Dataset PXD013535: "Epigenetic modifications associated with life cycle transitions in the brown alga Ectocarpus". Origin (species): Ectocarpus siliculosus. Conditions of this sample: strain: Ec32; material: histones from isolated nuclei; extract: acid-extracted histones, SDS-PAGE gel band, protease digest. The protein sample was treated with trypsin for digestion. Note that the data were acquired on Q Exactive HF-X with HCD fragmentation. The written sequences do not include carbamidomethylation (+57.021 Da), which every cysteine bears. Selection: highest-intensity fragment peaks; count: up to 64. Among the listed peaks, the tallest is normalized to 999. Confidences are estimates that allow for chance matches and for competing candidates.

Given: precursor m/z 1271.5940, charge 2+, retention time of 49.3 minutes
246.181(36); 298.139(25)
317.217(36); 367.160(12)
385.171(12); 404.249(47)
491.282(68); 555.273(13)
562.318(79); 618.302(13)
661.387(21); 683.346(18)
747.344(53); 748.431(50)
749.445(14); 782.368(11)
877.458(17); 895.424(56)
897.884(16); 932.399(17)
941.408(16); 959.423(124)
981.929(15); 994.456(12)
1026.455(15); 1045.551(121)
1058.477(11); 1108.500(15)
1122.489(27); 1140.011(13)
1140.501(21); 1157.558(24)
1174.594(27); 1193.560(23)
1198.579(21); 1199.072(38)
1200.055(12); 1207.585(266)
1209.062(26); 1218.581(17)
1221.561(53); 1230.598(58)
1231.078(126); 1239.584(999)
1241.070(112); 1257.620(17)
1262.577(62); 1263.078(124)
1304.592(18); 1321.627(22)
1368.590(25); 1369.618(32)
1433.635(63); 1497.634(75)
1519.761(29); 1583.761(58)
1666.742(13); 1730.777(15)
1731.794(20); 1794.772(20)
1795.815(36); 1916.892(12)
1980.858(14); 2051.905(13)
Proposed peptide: NTVM(ox)REPDYVM(ox)EPAESVASSAVK, 99%
Formula: C106H172N28O40S2; Mass error: +0.3 ppm; Share of listed intensity explained: 73%; Cleavages seen: 15 of 22; Observed mass: 2541.173 Da; Order not shown by the fragments: N1-R5, P7-D8, P13-A14, V22-K23
Fragment assignments: 246.18 (y2), 298.14 (b3-17), 317.22 (y3), 385.17 (internal-PAES), 404.25 (y4), 491.28 (y5), 555.27 (internal-PAESVA), 562.32 (y6), 618.30 (b5), 661.39 (y7), 683.35 (b6-64), 747.34 (b6), 877.46 (y9), 895.42 (b8-64), 897.88 (b15^2+), 932.40 (b16-18^2+), 941.41 (b16^2+), 959.42 (b8), 981.93 (b17-18^2+), 1026.46 (b18^2+), 1045.55 (y11), 1122.49 (b9), 1140.50 (b21-17^2+), 1157.56 (y12-17), 1174.59 (y12), 1193.56 (a10), 1221.56 (b10), 1239.58 (p-64^2+), 1262.58 (p-18^2+), 1263.08 (p-17^2+), 1304.59 (y13-17), 1321.63 (y13), 1368.59 (b11), 1433.64 (b12-64), 1497.63 (b12), 1519.76 (y15-64), 1583.76 (y15), 1730.78 (b15-64), 1731.79 (b15-64 isotope), 1794.77 (b15), 1980.86 (b17), 2051.91 (b18)